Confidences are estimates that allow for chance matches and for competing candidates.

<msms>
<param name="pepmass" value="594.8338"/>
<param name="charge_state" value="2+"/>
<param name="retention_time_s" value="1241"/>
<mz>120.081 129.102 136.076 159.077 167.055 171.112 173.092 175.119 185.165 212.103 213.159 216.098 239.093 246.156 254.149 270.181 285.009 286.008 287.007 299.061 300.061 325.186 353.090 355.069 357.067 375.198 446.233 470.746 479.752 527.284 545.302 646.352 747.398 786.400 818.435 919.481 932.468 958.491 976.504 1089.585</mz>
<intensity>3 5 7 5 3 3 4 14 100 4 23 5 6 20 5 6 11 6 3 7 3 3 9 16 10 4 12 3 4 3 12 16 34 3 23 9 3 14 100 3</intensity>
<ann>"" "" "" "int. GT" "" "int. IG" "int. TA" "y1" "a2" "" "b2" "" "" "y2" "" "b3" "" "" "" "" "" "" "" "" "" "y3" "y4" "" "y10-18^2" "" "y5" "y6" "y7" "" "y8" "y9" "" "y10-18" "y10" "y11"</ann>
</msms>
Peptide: VIGTATTVAEAR [0.99]
Modified residues: none
Calculated mass: 1187.6510 Da
Error: +1.7 ppm
Cleavages seen: 11 of 11
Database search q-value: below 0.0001
Precursor neutral mass: 1187.653 Da
Stretches of unproven order: none

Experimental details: Enzyme used for proteolysis: trypsin. Fragmentation: HCD; instrument: Q Exactive.